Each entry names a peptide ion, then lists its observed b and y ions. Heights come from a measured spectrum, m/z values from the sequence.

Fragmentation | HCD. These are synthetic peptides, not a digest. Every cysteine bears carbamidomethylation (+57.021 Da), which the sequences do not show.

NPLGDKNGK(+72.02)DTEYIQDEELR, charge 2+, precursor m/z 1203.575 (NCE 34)
175.119 (100) y1+
212.103 (32) b2+
288.203 (12) y2+
325.187 (26) b3+
382.208 (18) b4+
1410.638 (65) y11+
1610.754 (44) y12+

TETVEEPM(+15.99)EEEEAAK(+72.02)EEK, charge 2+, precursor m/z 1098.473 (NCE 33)
147.113 (24) y1+
231.098 (91) b2+
332.145 (60) b3+
605.314 (46) y4+
676.351 (61) y5+
747.388 (54) y6+
754.327 (65) y12++
876.431 (39) y7+
1005.474 (34) y8+
1134.516 (31) y9+
1507.647 (100) y12+

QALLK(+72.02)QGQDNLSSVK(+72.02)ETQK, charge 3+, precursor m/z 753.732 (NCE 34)
147.113 (8) y1+
200.103 (10) b2+
275.171 (6) y2+
313.187 (23) b3+
313.697 (2) b5++
353.193 (1) y5++
376.219 (20) y3+
377.727 (1) b6++
402.727 (3) y6++
406.237 (2) b7++
426.271 (11) b4+
446.243 (1) y7++
505.262 (16) y4+
527.780 (1) b9++
584.801 (1) b10++
626.387 (9) b5+
641.344 (3) b11++
705.378 (38) y5+
724.865 (1) y12++
753.376 (2) y13++
754.446 (100) b6+
804.446 (16) y6+
811.467 (2) b7+
891.478 (33) y7+
939.526 (2) b8+
942.489 (4) b16++
974.005 (4) y16++
978.510 (68) y8+
1054.553 (4) b9+
1091.594 (8) y9+
1168.596 (6) b10+
1205.637 (3) y10+
1281.680 (1) b11+
1320.664 (4) y11+
1505.744 (1) y13+